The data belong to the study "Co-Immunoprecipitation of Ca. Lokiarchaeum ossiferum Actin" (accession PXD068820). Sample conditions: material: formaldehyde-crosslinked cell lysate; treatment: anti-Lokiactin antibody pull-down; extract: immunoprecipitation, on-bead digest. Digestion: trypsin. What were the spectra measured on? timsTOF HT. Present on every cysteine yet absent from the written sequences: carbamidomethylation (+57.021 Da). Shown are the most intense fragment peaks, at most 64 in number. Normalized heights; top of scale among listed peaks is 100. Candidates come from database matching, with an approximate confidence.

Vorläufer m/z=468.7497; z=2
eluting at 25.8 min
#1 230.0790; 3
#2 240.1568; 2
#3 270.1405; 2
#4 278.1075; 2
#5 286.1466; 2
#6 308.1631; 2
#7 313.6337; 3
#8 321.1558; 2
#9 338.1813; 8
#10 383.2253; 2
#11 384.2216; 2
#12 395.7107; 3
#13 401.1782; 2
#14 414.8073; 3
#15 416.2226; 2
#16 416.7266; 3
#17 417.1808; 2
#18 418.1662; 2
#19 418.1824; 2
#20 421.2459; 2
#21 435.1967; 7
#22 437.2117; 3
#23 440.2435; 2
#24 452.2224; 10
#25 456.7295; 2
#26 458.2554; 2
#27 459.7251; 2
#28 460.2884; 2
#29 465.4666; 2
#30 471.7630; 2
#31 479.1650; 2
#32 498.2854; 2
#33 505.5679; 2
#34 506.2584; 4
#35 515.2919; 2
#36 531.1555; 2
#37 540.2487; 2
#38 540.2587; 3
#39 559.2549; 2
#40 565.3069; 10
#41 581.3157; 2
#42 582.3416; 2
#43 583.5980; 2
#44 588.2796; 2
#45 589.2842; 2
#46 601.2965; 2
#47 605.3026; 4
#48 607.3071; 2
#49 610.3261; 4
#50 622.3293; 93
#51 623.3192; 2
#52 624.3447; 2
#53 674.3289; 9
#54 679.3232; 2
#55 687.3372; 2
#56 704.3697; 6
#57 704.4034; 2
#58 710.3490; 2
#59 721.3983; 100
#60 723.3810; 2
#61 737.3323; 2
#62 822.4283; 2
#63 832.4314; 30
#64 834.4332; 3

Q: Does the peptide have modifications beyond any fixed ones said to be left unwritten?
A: No modifications to list.

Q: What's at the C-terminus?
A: R, that is, arginine.

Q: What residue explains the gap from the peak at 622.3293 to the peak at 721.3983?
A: The spacing of 99.0690 matches valine (V), whose residue mass is 99.0684.

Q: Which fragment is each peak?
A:
321.1558,y(2)-NH3
338.1813,y(2)
384.2216,internal VGLN
435.1967,y(3)-NH3
452.2224,y(3)
565.3069,y(4)
605.3026,y(5)-NH3
622.3293,y(5)
704.3697,y(6)-NH3
721.3983,y(6)
832.4314,y(7)-NH3

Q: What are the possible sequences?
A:
* SQVGLNYR - 99%